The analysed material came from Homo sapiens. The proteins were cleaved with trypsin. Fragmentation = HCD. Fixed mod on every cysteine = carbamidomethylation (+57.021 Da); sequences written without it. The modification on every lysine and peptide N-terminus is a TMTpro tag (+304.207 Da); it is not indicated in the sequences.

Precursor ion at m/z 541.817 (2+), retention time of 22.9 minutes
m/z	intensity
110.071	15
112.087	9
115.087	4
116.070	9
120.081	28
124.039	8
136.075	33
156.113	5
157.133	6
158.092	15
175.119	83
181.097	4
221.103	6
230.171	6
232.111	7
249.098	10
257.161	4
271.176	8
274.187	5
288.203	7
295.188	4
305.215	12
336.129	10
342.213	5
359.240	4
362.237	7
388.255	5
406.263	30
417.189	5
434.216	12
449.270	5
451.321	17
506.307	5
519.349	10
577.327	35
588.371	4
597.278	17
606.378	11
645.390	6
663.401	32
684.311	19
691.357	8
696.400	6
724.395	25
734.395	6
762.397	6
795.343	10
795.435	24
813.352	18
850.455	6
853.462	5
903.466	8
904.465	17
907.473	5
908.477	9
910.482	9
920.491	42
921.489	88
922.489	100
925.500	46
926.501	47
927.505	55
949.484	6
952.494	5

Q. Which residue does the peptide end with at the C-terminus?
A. R, arginine.

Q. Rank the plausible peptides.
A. GSQFAIR
Match confidence: high

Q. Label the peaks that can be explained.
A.
175.119: y1
577.327: b3
120.081: Imm-F
724.395: b4
795.435: b5
158.092: y1-NH3
305.215: intact tag
112.087: Imm-R-NH3
271.176: y2-NH3
362.237: b1
288.203: y2
696.400: a4
506.307: y4
342.213: y3-NH3
449.270: b2
359.240: y3

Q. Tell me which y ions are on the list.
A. y1, y2, y3 and y4.

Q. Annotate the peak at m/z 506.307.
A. The peak at m/z 506.307 is y4: the last 4 residues (FAIR), charge 1+.

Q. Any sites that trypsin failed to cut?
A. Missed cleavages: none.

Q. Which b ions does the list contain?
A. b1, b2, b3, b4 and b5.